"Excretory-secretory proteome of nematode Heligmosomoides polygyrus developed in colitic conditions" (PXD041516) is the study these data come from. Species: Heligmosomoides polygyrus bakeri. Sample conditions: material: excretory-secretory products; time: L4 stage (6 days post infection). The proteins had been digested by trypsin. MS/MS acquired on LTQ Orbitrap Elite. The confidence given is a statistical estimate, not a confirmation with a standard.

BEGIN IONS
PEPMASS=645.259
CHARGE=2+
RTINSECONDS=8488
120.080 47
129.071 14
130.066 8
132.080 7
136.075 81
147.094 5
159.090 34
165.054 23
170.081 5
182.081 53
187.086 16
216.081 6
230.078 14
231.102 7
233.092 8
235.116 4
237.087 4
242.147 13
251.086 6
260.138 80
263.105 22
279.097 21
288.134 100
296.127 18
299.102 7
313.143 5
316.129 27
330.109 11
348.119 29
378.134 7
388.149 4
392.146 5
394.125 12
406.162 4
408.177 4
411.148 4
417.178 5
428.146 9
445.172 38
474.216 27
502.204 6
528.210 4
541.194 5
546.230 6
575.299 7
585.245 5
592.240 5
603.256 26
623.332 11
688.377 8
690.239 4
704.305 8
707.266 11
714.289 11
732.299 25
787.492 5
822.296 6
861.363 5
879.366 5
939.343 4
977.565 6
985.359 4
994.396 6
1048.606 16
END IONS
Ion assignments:
182.081	y1
296.127	y2
411.148	y3
288.134	b2
474.216	b3
603.256	b4
732.299	b5
879.366	b6
994.396	b7
279.097	y2-17
394.125	y3-17
541.194	y4-17
985.359	y7-17
585.245	b4-18
714.289	b5-18
861.363	b6-18
260.138	a2
704.305	a5
230.078	DN internal
316.129	WE internal
388.149	EEF-18 internal
392.146	EFD internal
406.162	EEF internal
445.172	WEE internal
502.204	WWE internal
592.240	WEEF internal
120.080	Imm-F
136.075	Imm-Y
159.090	Imm-W
Top candidate: TWWEEFDNY - 99%
Monoisotopic mass: 1288.5037 Da; Matched intensity: 68%; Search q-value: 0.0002; Observed mass: 1288.503 Da